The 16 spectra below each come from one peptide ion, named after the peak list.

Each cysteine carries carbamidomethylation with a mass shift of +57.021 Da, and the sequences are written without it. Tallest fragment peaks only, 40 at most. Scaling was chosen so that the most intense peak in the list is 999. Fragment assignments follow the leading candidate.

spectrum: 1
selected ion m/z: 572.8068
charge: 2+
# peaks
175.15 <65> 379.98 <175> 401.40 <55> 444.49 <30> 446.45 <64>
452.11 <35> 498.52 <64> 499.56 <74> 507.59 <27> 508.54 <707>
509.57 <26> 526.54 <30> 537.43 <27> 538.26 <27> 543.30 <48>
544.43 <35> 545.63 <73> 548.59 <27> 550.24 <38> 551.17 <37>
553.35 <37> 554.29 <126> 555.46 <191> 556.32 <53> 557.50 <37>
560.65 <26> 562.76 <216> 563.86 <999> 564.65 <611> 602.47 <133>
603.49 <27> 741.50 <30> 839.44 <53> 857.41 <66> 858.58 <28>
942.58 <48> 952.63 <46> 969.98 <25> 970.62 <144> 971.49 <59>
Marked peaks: 175.15 y1+ +R | 446.45 y4+ +SAI | 602.47 y6+ +GV | 379.98 y7++ +R | 444.49 y8++ +E | 508.54 y10++ +GA | 543.30 b5+ | 857.41 b9+ | 970.62 b10+ +I | 741.50 y7-NH3+ | 839.44 b9-H2O+ | 952.63 b10-H2O+ | 942.58 a10+ | 563.86 prec-H2O++ | 603.49 y6+ M+1 | 858.58 b9+ M+1 | 971.49 b10+ M+1
Peptide: EGAERGVSAIR
Assignment confidence: 0.99
Other contenders: -

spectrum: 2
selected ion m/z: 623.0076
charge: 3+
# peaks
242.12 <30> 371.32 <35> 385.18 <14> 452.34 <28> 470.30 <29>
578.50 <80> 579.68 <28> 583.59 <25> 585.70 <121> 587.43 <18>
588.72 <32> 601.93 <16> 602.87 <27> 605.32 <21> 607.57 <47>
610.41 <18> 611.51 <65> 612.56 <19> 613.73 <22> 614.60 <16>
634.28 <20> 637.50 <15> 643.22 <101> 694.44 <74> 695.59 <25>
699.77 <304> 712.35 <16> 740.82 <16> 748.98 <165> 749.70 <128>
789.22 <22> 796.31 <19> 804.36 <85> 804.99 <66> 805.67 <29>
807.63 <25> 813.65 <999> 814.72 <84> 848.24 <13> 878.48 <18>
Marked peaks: 807.63 y7+ | 643.22 y11++ | 699.77 y12++ +L | 748.98 y13++ +V | 813.65 y14++ +E | 585.70 y15+++ +K | 242.12 b2+ +LK | 371.32 b3+ +E | 470.30 b4+ +V | 583.59 b5+ +L | 804.36 y14-H2O++
Peptide: LKEVLEYNALGGKYNR
Assignment confidence: 0.99
Other contenders: -

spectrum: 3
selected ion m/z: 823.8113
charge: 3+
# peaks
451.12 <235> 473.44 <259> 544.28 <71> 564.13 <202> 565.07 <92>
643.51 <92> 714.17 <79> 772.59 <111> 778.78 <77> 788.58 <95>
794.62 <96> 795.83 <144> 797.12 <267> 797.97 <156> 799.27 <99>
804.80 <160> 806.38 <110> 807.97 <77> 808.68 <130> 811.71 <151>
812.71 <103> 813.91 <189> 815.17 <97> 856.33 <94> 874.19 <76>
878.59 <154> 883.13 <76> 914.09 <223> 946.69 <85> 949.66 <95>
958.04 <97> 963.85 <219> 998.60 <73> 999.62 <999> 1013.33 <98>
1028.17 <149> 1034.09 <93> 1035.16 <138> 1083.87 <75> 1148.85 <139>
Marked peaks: 473.44 y4+ | 544.28 y5+ +A | 643.51 y6+ +V | 772.59 b13++ | 878.59 b15++ +VL | 963.85 b17++ +AV
Peptide: LRKLDELQEFSAIVLAVAGLQR
Assignment confidence: 0.90
Other contenders: -

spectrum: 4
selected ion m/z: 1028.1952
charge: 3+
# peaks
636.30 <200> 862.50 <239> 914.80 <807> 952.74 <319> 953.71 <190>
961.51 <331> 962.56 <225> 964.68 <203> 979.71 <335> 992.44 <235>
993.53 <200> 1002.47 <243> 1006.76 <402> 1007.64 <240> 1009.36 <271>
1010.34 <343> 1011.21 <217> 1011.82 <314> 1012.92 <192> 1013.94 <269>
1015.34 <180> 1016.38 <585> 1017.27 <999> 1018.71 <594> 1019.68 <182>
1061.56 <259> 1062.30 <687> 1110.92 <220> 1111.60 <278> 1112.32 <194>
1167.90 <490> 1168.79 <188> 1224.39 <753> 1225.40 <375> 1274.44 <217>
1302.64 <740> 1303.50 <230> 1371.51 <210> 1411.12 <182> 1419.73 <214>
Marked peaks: 1110.92 y19++ | 1167.90 y20++ +L | 1224.39 y21++ +L | 1302.64 y23++ +GV | 952.74 y25+++ +DH | 636.30 b6+ | 862.50 b8+ +LL | 961.51 b9+ +V | 1018.71 b10+ +G | 979.71 b26+++ | 1061.56 y18++ or y8-NH3+ | 962.56 b9+ M+1 | 1019.68 b10+ M+1
Peptide: NLDHGVLLVGYGYEGTDSNKNKYWLVK
Assignment confidence: 0.90
Other contenders: -

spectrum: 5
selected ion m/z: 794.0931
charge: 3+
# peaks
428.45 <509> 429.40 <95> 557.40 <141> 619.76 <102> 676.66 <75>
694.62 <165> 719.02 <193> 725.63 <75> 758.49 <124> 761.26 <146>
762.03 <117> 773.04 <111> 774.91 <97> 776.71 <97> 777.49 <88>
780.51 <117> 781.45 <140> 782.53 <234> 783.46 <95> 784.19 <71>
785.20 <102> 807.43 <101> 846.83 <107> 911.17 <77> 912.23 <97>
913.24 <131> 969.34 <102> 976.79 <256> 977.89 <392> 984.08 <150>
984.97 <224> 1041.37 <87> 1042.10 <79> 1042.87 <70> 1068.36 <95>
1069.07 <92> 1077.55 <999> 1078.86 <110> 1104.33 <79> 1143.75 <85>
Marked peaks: 428.45 y4+ | 557.40 y5+ +E | 694.62 y6+ +H | 807.43 y7+ +L | 619.76 y11++ | 725.63 y13++ +VL | 846.83 y15++ +EL | 984.08 y17++ +FK | 1077.55 y19++ +AD | 1143.75 b10+ | 1068.36 y19-H2O++ | 429.40 y4+ M+1
Peptide: VKADFKELVLSNNDLHEPGVR
Assignment confidence: 0.99
Other contenders: -

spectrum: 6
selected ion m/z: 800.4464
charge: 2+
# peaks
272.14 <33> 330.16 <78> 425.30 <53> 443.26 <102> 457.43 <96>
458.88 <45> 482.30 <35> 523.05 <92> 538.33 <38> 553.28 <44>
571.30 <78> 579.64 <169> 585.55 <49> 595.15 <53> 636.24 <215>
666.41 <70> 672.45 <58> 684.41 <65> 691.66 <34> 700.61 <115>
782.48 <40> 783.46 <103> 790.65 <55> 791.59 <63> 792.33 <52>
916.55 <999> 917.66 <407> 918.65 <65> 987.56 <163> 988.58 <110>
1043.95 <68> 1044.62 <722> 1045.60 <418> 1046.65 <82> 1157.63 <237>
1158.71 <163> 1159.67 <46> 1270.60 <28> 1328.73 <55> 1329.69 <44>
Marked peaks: 272.14 y2+ +PR | 457.43 y4+ +GQ | 672.45 y6+ +SK | 916.55 y8+ +PF | 458.88 y8++ | 987.56 y9+ +A | 1044.62 y10+ +G | 523.05 y10++ | 1157.63 y11+ +I | 579.64 y11++ | 1270.60 y12+ +I | 636.24 y12++ | 700.61 y13++ +E | 330.16 b3+ +SLE | 443.26 b4+ +I | 684.41 b7+ +IGA | 1328.73 b13+ | 425.30 b4-H2O+ | 538.33 b5-H2O+ | 666.41 b7-H2O+ | 791.59 prec-H2O++ | 917.66 y8+ M+1 | 988.58 y9+ M+1 | 1045.60 y10+ M+1 | 1158.71 y11+ M+1 | 1329.69 b13+ M+1
Peptide: SLEIIGAPFSKGQPR
Assignment confidence: 0.99
Other contenders: -

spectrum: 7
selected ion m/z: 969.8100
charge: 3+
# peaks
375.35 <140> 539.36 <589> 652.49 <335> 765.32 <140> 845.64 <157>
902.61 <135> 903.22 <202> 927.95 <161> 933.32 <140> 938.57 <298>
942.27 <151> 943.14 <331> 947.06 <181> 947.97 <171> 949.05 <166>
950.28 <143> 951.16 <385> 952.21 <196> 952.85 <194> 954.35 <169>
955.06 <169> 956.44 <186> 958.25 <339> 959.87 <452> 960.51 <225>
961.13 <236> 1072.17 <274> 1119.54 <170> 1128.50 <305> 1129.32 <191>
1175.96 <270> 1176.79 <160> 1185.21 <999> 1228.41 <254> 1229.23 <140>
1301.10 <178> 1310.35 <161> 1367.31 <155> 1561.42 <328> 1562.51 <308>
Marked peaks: 539.36 y4+ | 652.49 y5+ +L | 765.32 y6+ +L | 1072.17 b19++ | 1128.50 b20++ +L | 1185.21 b21++ +L | 1228.41 b22++ +S | 1310.35 b23++ +Y | 1367.31 b24++ +N | 1119.54 b20-H2O++ | 1301.10 b23-H2O++
Peptide: IAENLKVFDFEVSSEDM(ox)ATLLSYNR
Assignment confidence: 0.90
Other contenders: -

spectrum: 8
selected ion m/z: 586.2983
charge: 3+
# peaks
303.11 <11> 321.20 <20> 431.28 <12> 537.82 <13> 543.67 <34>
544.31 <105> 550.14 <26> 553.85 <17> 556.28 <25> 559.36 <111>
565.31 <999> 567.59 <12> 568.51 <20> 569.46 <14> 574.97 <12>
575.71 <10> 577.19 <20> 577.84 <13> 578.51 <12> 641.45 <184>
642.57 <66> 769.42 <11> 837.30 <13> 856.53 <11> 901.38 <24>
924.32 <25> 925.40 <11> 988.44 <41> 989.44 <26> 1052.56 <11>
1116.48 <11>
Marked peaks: 544.31 y5+ | 641.45 y6+ +P | 321.20 y6++ | 856.53 y8+ +SK | 901.38 b7+ | 988.44 b8+ +S | 1116.48 b9+ +K | 642.57 y6+ M+1 | 989.44 b8+ M+1
Peptide: M(ox)REM(ox)YSASKPLKGAR
Assignment confidence: 0.90
Other contenders: -

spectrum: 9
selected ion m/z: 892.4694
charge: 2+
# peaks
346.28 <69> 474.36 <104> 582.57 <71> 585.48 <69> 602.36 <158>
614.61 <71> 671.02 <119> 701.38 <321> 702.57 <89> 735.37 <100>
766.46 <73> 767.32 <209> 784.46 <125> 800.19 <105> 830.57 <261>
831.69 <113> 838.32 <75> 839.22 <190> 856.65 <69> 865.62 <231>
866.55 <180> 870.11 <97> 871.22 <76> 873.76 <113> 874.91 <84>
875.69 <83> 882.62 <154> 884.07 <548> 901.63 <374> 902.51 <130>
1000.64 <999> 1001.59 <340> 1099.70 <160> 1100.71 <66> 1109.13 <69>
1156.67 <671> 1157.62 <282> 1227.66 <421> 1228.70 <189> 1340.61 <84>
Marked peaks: 346.28 y3+ +NGR | 474.36 y4+ +K | 602.36 y5+ +Q | 701.38 y6+ +V | 830.57 y7+ +E | 901.63 y8+ +A | 1000.64 y9+ +V | 1099.70 y10+ +V | 1156.67 y11+ +G | 1227.66 y12+ +A | 614.61 y12++ | 671.02 y13++ +L | 735.37 y14++ +E | 800.19 y15++ +E | 784.46 b8+ | 585.48 y5-NH3+ | 766.46 b8-H2O+ | 702.57 y6+ M+1 | 831.69 y7+ M+1 | 902.51 y8+ M+1 | 1001.59 y9+ M+1 | 1100.71 y10+ M+1 | 1157.62 y11+ M+1 | 1228.70 y12+ M+1
Peptide: ANEELAGVVAEVQKNGR
Assignment confidence: 0.99
Other contenders: -

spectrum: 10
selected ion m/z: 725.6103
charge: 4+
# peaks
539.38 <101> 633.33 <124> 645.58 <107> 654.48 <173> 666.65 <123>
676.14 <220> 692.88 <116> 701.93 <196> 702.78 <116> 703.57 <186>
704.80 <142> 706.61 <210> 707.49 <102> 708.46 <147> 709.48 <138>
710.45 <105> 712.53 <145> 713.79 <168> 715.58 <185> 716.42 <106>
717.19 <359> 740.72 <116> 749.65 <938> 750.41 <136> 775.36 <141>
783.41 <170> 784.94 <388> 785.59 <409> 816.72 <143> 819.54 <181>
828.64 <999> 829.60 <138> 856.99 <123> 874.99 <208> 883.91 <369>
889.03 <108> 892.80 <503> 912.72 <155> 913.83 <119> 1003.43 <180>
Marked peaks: 539.38 y4+ | 654.48 y5+ +D | 783.41 y6+ +E | 676.14 y10++ | 784.94 y12++ +AF | 828.64 y13++ +S | 892.80 y14++ +Q | 666.65 b12++ | 701.93 b13++ +A | 749.65 b19+++ or y11++
Peptide: VKALYEALDLQSAFFKYEEDSYNR
Assignment confidence: 0.99
Other contenders: -

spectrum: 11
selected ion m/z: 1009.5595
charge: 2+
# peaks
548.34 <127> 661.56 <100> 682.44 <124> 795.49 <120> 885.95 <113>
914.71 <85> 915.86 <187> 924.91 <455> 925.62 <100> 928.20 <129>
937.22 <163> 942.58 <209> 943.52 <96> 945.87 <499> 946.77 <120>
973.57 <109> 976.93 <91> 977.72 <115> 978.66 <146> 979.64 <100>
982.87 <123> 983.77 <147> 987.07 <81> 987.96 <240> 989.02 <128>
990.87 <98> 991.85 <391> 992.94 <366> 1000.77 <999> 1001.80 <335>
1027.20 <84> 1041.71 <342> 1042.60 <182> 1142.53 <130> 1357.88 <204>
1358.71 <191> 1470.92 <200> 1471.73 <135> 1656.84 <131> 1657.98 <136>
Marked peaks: 548.34 y4+ | 661.56 y5+ +L | 977.72 y8+ +TSK | 924.91 y15++ | 682.44 b6+ | 795.49 b7+ +L | 942.58 b8+ +F | 1041.71 b9+ +V | 1357.88 b12+ +TSK | 1470.92 b13+ +L | 1656.84 b14+ +W | 925.62 b8-NH3+ | 1000.77 prec-H2O++ | 943.52 b8+ M+1 | 1042.60 b9+ M+1 | 1358.71 b12+ M+1 | 1471.73 b13+ M+1 | 1657.98 b14+ M+1
Peptide: AVPREELFVTSKLWNTK
Assignment confidence: 0.99
Other contenders: -

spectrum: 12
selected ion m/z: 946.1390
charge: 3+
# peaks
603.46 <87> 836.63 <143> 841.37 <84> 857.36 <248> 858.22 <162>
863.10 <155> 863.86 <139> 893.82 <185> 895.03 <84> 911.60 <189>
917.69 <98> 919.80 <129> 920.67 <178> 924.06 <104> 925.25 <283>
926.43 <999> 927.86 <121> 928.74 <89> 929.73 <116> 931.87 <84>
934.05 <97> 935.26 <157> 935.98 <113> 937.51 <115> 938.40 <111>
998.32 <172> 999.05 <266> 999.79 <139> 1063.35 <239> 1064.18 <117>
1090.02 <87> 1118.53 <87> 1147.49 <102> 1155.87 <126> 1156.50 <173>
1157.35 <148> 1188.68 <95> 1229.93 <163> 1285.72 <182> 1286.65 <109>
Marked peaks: 603.46 y5+ | 893.82 y16++ | 1063.35 y19++ +EPL | 1156.50 y20++ +W | 1229.93 y21++ +M(ox) | 863.10 y22+++ +Q | 841.37 b6+
Peptide: SYQM(ox)WEPLELTSGKDQPQVPAIFR
Assignment confidence: 0.90
Other contenders: -

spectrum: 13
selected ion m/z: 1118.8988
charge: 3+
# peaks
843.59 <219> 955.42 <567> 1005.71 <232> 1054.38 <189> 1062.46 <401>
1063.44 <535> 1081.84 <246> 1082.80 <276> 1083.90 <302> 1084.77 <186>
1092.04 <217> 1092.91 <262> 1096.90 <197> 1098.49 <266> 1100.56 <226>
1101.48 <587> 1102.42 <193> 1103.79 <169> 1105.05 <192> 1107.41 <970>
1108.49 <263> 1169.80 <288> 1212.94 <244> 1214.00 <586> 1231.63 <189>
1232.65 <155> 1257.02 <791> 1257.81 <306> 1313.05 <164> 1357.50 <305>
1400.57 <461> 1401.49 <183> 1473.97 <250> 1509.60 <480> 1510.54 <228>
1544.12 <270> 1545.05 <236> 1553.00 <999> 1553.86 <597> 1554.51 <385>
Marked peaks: 955.42 y17++ | 1005.71 y18++ +T | 1062.46 y19++ +N | 1169.80 y21++ +TI | 1212.94 y22++ +S | 1257.02 y23++ +S | 1313.05 y24++ +L | 1400.57 y26++ +SS | 1473.97 y27++ +F | 1509.60 y28++ +A | 1553.00 y29++ +S | 843.59 b8+ | 1231.63 b12+ | 1100.56 b11-H2O+ | 1232.65 b12+ M+1
Peptide: IHSAFSSLSSTINTPQGDYLLESANKLFGEK
Assignment confidence: 0.90
Other contenders: -

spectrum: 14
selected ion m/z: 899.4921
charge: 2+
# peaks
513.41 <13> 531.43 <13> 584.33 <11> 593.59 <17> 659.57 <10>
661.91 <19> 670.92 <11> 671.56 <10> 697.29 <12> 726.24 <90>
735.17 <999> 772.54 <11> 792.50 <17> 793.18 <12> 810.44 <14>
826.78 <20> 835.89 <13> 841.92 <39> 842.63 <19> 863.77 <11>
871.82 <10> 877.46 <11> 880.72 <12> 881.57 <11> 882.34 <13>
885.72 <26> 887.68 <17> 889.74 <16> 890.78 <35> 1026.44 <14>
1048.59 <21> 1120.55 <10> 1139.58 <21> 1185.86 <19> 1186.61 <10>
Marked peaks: 885.72 y8+ | 1048.59 y9+ +Y | 735.17 y13++ | 841.92 y15++ +VD | 1139.58 b10+ | 826.78 b15++ | 726.24 y13-H2O++ | 890.78 prec-H2O++
Peptide: DVDPGEHYIIKTLGIK
Assignment confidence: 0.99
Other contenders: -

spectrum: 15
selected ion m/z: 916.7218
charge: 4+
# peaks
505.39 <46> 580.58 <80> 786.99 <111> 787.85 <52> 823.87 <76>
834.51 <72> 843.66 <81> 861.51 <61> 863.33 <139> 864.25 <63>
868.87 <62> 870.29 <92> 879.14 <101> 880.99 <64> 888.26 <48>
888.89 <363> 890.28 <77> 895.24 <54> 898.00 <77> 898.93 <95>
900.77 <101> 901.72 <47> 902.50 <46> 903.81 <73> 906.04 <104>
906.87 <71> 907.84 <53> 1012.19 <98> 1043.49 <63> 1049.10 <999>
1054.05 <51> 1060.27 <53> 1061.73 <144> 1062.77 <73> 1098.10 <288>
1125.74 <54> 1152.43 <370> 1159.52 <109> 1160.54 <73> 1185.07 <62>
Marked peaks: 505.39 y5+ | 1159.52 y11+ | 580.58 y11++ | 898.00 y16++ | 1012.19 y18++ +EV | 1061.73 y19++ +V | 1125.74 y20++ +K | 888.89 y16-H2O++ | 1043.49 b9-NH3+ | 1160.54 y11+ M+1
Peptide: IPYFPANQEILQKVEVEYETLPGWKADTTGAR
Assignment confidence: 0.90
Other contenders: -

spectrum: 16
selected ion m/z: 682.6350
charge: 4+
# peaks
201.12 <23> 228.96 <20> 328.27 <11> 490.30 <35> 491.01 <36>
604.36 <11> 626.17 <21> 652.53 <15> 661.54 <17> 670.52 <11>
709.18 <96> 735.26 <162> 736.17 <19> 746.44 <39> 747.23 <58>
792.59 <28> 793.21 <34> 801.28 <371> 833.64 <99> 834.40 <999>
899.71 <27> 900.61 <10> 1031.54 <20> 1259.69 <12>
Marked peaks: 735.26 y13++ | 490.30 y13+++ | 792.59 y14++ +D | 899.71 y16++ +DV | 709.18 y19+++ +GLR | 328.27 b3+ +DIV | 604.36 b5+ +YI | 1259.69 b11+ | 201.12 a2+
Peptide: DIVYIGLRDVDPGEHYIIKTLGIK
Assignment confidence: 0.90
Other contenders: -

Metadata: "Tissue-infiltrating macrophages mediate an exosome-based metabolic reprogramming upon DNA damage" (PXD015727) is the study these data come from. Organism(s): Mus musculus. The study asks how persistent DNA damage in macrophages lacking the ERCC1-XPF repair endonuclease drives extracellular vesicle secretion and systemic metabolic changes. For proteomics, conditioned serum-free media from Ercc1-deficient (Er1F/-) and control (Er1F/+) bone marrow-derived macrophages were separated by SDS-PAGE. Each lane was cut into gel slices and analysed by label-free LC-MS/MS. Digestion: trypsin. The data come from LTQ Orbitrap. Fragment m/z values are accurate only to about 0.5.